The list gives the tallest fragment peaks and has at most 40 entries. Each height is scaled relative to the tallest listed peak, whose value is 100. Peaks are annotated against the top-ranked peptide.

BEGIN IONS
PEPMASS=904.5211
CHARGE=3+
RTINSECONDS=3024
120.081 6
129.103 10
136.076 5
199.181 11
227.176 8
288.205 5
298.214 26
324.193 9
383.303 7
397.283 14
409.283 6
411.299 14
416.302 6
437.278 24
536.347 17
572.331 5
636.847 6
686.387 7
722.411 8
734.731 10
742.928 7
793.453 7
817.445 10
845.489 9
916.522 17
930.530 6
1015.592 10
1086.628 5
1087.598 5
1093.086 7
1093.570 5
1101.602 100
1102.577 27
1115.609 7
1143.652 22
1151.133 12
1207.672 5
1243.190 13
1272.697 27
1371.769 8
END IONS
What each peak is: 1101.602 y20^2, 298.214 b3, 397.283 int. IALV, 411.299 b4, 1243.190 y23^2, 1151.133 y21^2, 199.181 a2, 817.445 y7, 227.176 b2, 383.303 a4, 1093.086 y20-NH3^2, 1115.609 y10, 930.530 y8, 1207.672 y22^2, 288.205 y2
First choice: IIALVPGINKDDIVINAIGETLELR + a sodium ion in place of a proton (+21.982 Da) (site open)
Match confidence: 40%
Competing matches: none close
Observed mass: 2710.541 Da

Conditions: The study's record names Nitratidesulfovibrio vulgaris str. Hildenborough and Methanococcus maripaludis S2. Experimental condition: material: whole cells; medium: CCMA medium, anaerobic, 37 °C; time: stationary phase. Digested with trypsin. Measured on Orbitrap Exploris 480 (HCD).